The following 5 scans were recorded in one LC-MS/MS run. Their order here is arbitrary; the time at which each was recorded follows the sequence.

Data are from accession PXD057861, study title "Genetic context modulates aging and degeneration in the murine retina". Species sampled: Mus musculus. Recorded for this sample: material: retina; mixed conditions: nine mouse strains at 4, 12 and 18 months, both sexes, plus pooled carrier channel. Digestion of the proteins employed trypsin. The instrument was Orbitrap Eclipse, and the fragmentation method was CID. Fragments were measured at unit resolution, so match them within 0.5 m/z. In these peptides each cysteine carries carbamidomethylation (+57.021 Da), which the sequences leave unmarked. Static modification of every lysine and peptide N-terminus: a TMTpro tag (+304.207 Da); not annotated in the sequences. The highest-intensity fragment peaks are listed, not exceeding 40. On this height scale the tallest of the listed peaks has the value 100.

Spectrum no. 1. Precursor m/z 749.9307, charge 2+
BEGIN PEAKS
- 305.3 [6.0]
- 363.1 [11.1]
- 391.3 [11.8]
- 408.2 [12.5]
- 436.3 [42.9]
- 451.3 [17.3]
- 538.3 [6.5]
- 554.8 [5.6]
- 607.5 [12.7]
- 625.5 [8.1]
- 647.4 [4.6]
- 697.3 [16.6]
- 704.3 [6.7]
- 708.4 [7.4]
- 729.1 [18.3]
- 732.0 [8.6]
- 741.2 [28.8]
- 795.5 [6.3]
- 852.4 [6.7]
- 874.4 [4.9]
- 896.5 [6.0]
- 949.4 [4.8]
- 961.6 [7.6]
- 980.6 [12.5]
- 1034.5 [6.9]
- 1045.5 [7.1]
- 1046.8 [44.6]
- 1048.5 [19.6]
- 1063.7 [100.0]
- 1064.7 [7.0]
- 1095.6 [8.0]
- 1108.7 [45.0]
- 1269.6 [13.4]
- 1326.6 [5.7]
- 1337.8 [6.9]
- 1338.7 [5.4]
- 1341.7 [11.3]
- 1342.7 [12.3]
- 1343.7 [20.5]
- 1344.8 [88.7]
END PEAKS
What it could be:
  MPNGSTGVK	99%
Peak assignments: 1063.7 y8 | 436.3 b1 | 741.2 p-H2O(2+) | 1048.5 b8 | 451.3 y1 | 607.5 y3 | 408.2 a1 | 708.4 y4 | 1045.5 y8-H2O | 1064.7 y8 isotope | 852.4 y6 | 704.3 b4 | 795.5 y5 | 874.4 b6-H2O | 949.4 b7 | 647.4 b3
tR = 52.8 min

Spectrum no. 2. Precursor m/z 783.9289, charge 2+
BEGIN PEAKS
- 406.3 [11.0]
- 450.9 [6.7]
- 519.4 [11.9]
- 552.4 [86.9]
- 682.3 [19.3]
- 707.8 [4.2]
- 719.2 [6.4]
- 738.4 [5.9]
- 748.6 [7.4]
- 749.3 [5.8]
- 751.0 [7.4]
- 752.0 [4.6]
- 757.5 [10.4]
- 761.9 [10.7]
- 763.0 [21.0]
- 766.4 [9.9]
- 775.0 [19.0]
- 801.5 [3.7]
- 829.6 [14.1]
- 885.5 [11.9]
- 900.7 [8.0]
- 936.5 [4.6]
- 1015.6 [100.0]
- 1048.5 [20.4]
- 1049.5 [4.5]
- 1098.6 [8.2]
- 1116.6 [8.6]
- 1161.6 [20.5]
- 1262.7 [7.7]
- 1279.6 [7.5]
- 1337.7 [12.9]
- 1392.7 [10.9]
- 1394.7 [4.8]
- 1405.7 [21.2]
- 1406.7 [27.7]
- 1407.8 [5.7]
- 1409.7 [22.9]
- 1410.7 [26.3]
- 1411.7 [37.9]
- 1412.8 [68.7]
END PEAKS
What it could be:
  TLYFADTYLR	99%
Peak assignments: 1015.6 b6 | 552.4 y4 | 1161.6 y9 | 1048.5 y8 | 682.3 b3 | 775.0 p-H2O(2+) | 829.6 b4 | 519.4 b2 | 885.5 y7 | 406.3 b1 | 1392.7 b9 | 1116.6 b7 | 1098.6 b7-H2O | 900.7 b5 | 1262.7 b8-NH3 | 1279.6 b8 | 738.4 y6 | 1049.5 y8 isotope | 801.5 a4
tR = 99.9 min

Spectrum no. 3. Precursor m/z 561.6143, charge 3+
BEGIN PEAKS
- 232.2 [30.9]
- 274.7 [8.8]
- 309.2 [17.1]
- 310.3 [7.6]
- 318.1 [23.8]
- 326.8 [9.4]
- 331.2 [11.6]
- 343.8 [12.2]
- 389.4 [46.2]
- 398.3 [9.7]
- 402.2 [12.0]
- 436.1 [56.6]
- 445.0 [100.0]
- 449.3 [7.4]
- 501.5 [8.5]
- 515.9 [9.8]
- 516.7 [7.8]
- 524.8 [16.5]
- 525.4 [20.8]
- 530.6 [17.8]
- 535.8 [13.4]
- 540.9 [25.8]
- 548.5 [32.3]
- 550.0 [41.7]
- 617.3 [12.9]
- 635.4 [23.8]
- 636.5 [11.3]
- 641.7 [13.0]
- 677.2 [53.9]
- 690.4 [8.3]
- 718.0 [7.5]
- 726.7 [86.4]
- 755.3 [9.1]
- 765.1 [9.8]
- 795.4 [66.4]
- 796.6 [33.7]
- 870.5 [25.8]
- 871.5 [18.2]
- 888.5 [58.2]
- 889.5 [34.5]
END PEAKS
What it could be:
  GSVSCPTCQAVGR	99%
Peak assignments: 445.0 y8(2+) | 726.7 b11(2+) | 795.4 b5 | 888.5 y8 | 677.2 b10(2+) | 889.5 y8 isotope | 796.6 b5 isotope | 548.5 b3 | 232.2 y2 | 870.5 y8-H2O | 635.4 b4 | 871.5 y8-H2O isotope | 524.8 y9(2+) | 641.7 b9(2+) | 402.2 y4 | 331.2 y3 | 636.5 b4 isotope | 515.9 y9-H2O(2+) | 755.3 b12(2+) | 690.4 y6 | 449.3 b2
tR = 39.1 min

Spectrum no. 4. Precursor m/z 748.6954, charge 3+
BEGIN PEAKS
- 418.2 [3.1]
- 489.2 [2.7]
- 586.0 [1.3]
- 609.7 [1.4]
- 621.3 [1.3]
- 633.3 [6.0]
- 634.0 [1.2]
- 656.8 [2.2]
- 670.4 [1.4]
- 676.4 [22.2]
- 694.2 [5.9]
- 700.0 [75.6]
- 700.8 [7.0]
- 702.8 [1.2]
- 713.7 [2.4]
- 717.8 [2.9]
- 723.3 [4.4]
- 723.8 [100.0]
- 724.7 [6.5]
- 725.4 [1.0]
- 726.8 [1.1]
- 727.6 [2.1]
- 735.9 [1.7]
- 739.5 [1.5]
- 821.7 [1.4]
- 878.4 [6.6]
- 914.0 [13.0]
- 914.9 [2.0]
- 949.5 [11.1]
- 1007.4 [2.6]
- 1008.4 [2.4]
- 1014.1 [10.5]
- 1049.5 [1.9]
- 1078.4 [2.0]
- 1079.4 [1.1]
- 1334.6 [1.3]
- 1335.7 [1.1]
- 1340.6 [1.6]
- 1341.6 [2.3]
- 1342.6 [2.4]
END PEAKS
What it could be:
  LQNGEHEEAGTGDLAAEAAG	99%
Peak assignments: 700.0 y15(2+) | 676.4 b10-H2O(2+) | 914.0 y19(2+) or b15(2+) | 949.5 b16(2+) | 1014.1 b17(2+) | 878.4 b14(2+) | 489.2 y6 | 656.8 b9(2+)
tR = 60.3 min

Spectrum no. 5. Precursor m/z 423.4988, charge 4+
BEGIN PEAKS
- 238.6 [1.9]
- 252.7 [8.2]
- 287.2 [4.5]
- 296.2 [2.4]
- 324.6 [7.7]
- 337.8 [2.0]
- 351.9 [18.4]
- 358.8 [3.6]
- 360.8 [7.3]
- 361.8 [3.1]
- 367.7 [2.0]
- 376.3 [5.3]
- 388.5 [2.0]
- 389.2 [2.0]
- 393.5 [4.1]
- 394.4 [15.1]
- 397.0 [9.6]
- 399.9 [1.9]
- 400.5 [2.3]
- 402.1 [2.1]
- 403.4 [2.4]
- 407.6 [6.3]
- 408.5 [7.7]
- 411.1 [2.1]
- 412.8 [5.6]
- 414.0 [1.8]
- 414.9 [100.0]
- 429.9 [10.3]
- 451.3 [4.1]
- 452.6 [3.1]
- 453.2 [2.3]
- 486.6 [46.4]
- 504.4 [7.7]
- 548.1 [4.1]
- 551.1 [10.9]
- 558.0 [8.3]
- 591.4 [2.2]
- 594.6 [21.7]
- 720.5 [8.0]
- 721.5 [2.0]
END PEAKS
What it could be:
  AQSELAAHQK	99%
Peak assignments: 486.6 y6(2+) | 594.6 y8(2+) | 394.4 y4(2+) | 551.1 y7(2+) | 429.9 y5(2+) | 397.0 y8(3+) | 252.7 b2(2+) | 720.5 b4 | 504.4 b2 | 376.3 b1 | 451.3 y1 | 591.4 b3 | 721.5 b4 isotope
tR = 36.7 min